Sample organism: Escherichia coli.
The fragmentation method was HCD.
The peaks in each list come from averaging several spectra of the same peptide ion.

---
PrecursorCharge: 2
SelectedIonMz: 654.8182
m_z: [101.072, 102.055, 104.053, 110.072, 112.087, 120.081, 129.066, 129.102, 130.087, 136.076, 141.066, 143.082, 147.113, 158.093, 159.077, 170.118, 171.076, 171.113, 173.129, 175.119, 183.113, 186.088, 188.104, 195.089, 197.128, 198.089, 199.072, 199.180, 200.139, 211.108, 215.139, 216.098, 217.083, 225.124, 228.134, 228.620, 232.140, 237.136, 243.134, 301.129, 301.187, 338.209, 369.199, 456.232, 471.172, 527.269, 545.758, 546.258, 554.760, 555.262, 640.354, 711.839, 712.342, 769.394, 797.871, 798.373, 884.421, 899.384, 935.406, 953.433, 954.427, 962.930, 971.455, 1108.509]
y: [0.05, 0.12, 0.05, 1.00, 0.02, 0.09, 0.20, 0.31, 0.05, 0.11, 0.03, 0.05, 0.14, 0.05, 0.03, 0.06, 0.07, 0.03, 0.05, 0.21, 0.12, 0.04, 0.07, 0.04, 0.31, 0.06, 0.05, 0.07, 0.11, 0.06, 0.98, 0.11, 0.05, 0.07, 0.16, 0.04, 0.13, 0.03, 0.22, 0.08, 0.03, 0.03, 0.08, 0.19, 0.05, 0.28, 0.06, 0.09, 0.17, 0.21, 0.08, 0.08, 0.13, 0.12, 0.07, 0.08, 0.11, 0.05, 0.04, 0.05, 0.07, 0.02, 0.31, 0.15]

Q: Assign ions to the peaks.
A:
y1 175.119
y2 232.140
y3 369.199
y4 456.232
y5 527.269
y6 640.354
y7 769.394
y8 884.421
y9 971.455
y10 1108.509
y10(2+) 554.760
y1-NH3 158.093
y9-NH3 954.427
y10-H2O(2+) 545.758
b2-H2O 183.113
a2 173.129
internal AS-H2O 141.066
internal AS 159.077
internal HG 195.089
internal EI-CO 215.139
internal EI-H2O 225.124
internal VH 237.136
internal EI 243.134
immonium E 102.055
immonium H 110.072
immonium R-NH3 112.087
y10(2+) 13C 555.262

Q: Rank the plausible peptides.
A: TVHSDEIASHGR - 99%

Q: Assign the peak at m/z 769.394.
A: The identity of the m/z 769.394 peak is y7: the last 7 residues (EIASHGR), charge 1+.

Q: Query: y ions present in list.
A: y1, y2, y3, y4, y5, y6, y7, y8, y9 and y10.

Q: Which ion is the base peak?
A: At m/z 110.072: immonium H, corresponding to the immonium ion of histidine.